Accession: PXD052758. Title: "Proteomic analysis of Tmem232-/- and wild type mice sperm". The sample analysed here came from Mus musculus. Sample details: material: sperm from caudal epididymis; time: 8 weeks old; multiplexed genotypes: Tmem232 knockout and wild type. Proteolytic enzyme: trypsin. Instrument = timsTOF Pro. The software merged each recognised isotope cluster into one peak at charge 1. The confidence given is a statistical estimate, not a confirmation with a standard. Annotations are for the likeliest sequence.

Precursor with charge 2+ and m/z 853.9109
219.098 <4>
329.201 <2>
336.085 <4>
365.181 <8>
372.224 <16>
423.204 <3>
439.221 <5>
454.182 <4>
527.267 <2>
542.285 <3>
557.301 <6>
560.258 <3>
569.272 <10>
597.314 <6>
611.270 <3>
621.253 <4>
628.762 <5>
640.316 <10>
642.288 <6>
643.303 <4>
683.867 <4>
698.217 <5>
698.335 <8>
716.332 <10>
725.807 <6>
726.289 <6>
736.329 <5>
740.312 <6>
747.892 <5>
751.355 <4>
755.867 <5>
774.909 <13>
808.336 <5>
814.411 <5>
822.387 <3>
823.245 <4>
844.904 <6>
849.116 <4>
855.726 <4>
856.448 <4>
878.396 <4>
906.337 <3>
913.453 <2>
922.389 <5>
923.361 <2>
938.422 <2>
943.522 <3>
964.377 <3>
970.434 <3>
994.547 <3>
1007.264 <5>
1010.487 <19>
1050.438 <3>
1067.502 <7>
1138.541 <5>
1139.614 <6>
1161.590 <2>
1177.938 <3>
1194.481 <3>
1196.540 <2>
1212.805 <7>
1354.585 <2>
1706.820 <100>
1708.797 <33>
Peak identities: 640.316 = y(5)+, 970.434 = y(8)+, 1138.541 = y(10)+, 1010.487 = b(9)+, 1067.502 = b(10)+, 844.904 = prec-H2O++
Match: [Acetyl]-AVDIQPAC[Carbamidomethyl]LGLYC[Carbamidomethyl]GK
Probability correct: 90%
PTMs: acetylation on the N-terminus, carbamidomethylation on C8 and carbamidomethylation on C13
Elemental formula: C74H119N19O23S2
Calculated monoisotopic mass: 1705.8168 Da
Precursor mass error: -5.6 ppm
Share of listed intensity explained: 11%
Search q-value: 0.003
Order not fixed by the main ion series: A1-Q5, P6-A7, C8-L9, L11-K15